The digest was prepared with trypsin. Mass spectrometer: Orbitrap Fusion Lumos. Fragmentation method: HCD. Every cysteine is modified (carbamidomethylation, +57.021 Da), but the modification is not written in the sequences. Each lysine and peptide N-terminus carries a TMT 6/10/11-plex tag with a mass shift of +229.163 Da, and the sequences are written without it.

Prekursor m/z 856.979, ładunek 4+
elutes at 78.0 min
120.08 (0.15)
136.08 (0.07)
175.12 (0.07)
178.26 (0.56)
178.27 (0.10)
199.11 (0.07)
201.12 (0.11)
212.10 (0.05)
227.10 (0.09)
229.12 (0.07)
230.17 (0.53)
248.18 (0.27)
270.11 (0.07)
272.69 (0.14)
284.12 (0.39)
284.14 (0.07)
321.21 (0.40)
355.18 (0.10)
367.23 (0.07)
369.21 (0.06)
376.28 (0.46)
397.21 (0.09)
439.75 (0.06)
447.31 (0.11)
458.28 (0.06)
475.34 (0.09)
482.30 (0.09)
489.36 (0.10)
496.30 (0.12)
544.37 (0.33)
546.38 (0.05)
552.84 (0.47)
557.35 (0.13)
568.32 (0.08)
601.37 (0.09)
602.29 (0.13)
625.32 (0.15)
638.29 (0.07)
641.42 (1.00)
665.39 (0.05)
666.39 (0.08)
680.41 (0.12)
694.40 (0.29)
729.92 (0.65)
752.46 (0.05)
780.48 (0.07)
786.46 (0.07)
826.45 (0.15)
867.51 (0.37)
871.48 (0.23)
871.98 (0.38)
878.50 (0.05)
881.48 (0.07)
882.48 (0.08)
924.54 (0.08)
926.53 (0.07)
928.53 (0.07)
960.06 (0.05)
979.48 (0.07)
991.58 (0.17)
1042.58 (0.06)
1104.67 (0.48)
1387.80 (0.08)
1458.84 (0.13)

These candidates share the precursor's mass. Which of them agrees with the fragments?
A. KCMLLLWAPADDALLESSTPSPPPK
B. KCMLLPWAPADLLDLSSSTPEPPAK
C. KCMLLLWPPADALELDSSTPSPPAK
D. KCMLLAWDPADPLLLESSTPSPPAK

KCMLLPWAPADLLDLSSSTPEPPAK, candidate B. Matched b and y ions: 8 for A, 19 for B, 12 for C and 13 for D.

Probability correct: 99%
Matched peaks: y1 = 376.28, y2 = 447.31, y3 = 544.37, y3++ = 272.69, y4 = 641.42, y4++ = 321.21, y6 = 867.51, b3 = 878.50, b3++ = 439.75, b4 = 991.58, b4++ = 496.30, b5 = 1104.67, b5++ = 552.84, b6++ = 601.37, b7 = 1387.80, b7++ = 694.40, b8 = 1458.84, b8++ = 729.92, b11++ = 871.48, y5-H2O = 752.46, internal TP = 199.11, internal LS = 201.12, internal PE = 227.10, internal DL = 229.12, internal PAD = 284.12, internal PW = 284.14, internal PWA = 355.18, internal PADL = 397.21, internal PADLLD = 625.32, internal PWAPAD = 638.29, intact tag = 230.17, b11++ 13C = 871.98